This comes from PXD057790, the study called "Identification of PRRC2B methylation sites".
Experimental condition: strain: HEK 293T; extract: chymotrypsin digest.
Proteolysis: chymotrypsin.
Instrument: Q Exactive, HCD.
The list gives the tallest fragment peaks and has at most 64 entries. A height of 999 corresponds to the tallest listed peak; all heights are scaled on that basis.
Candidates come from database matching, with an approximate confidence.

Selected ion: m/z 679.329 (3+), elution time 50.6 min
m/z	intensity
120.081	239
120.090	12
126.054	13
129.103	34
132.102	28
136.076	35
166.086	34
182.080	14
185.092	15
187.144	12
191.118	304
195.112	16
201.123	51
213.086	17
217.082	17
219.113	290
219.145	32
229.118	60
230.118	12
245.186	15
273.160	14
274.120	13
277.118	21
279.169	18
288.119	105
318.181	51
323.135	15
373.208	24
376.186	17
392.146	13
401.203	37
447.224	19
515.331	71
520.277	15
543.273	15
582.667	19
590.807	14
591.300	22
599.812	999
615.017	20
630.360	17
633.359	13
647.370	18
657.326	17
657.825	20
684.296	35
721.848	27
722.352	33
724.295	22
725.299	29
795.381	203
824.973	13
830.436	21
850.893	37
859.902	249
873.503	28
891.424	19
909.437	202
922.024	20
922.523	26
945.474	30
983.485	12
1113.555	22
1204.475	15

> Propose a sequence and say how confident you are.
{"AFVEFEDPRDAEDAVRGL": "99%"}

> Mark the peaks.
120.081: imm(F)
132.102: y1
185.092: internal DP-28
191.118: a2
201.123: internal VE-28
213.086: internal DP
219.113: b2
229.118: internal VE
277.118: internal EF
318.181: b3
376.186: internal FVE
392.146: internal FED
447.224: b4
515.331: y5
590.807: y11-18(2+)
591.300: y11-17(2+)
599.812: y11(2+)
630.360: y6
657.326: y12(2+)
657.825: y12(2+) 13C
684.296: internal PRDAED
721.848: y13(2+)
722.352: y13(2+) 13C
795.381: y14(2+)
830.436: y8
850.893: y15-18(2+)
859.902: y15(2+)
909.437: y16(2+)

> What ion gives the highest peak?
The ion y11(2+) accounts for m/z 599.812: the last 11 residues (PRDAEDAVRGL), charge 2+.

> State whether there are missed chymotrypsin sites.
Missed after F2 and F5; count 2.

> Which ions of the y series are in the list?
y1, y5, y6, y8, y11, y12, y13, y14, y15 and y16.